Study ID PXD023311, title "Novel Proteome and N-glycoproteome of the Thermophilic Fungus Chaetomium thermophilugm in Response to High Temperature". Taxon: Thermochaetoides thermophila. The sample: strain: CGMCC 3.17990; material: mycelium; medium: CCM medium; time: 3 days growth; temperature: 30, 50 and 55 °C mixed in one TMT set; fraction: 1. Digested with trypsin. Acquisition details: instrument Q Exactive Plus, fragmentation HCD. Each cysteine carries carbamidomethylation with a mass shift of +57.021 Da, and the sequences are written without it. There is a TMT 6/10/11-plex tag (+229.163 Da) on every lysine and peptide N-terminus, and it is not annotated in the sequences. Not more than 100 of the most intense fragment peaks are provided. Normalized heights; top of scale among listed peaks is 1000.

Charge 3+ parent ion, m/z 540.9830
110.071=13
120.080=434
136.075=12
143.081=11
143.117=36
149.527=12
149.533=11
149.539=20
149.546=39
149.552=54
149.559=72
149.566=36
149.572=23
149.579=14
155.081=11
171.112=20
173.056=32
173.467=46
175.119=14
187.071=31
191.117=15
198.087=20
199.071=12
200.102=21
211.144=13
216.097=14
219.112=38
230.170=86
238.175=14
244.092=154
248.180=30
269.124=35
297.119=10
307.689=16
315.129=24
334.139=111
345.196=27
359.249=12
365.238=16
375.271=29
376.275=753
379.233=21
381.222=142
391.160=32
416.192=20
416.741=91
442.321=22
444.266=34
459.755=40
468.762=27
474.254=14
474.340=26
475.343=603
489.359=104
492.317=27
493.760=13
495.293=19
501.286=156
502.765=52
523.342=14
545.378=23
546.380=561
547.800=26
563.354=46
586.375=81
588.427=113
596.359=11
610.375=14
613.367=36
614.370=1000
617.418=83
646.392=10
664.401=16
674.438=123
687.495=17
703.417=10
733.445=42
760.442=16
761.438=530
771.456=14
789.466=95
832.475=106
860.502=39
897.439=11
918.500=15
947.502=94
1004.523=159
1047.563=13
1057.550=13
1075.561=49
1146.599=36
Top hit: DVGLFADGAAVK
Confidence: very high
Modified residues: only the fixed ones | Calculated mass: 1619.9289 Da | Cleavages seen: 11 of 11 | Species: Chaetomium thermophilum
Fragment matches: 614.370: b4; 376.275: y1; 475.343: y2; 546.380: y3; 761.438: b5; 120.080: imm F; 1004.523: b8; 501.286: b3; 244.092: int(ADG); 674.438: y5; 334.139: int(FAD); 832.475: b6; 789.466: y6; 947.502: b7; 230.170: intact tag; 617.418: y4; 586.375: a4; 1075.561: b9; 733.445: a5; 860.502: y7; 219.112: int(FA); 1146.599: b10; 143.117: int(GL-CO); 444.266: b2; 173.056: int(DG); 391.160: int(FADG); 187.071: int(AD); 345.196: b1; 315.129: int(ADGA); 200.102: int(GAA); 171.112: int(GL); 191.117: int(FA-CO); 238.175: y2^2; 771.456: y6-H2O; 1047.563: a9; 1057.550: b9-H2O; 359.249: y1-NH3; 596.359: b4-H2O; 143.081: int(AA)